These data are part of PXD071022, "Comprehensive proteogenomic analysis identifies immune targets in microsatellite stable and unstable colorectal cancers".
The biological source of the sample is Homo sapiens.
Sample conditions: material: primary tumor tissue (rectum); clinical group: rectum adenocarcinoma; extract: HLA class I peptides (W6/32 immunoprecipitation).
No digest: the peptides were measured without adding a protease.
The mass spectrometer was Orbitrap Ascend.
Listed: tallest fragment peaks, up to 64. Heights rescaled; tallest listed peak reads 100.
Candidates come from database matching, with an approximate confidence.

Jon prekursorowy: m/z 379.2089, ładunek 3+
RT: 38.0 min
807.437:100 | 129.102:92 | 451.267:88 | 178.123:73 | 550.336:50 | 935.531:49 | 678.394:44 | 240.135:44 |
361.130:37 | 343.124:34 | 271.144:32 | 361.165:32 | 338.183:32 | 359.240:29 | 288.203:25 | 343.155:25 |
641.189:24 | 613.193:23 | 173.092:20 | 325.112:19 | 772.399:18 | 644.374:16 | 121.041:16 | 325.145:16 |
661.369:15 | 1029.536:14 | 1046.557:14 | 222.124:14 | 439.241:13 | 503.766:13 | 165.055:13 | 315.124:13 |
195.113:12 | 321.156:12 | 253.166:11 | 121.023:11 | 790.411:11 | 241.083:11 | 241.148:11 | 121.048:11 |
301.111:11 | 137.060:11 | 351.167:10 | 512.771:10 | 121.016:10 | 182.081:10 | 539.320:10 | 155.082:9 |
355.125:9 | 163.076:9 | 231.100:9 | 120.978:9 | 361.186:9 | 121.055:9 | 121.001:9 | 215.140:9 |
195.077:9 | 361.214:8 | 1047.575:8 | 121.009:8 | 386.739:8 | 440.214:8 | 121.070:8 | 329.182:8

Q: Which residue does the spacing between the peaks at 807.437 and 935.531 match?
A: The observed gap, 128.094, agrees with the residue mass of lysine (K), 128.095.

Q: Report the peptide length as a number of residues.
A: Residue count: 9.

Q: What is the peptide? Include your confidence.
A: AEKEQVIRY [99%]

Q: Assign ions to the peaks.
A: 173.092 [a2]; 182.081 [y1]; 321.156 [y2-NH3]; 329.182 [b3]; 338.183 [y2]; 440.214 [b4-H2O]; 451.267 [y3]; 550.336 [y4]; 661.369 [y5-NH3]; 678.394 [y5]; 790.411 [y6-NH3]; 807.437 [y6]; 935.531 [y7]; 1046.557 [y8-H2O]

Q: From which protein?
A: Leucine zipper putative tumor suppressor 2 (LZTS2, Q9BRK4), residues 605 to 613.

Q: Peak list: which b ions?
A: b3.

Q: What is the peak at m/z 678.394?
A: For m/z 678.394, the assignment is y5: the last 5 residues (QVIRY), charge 1+.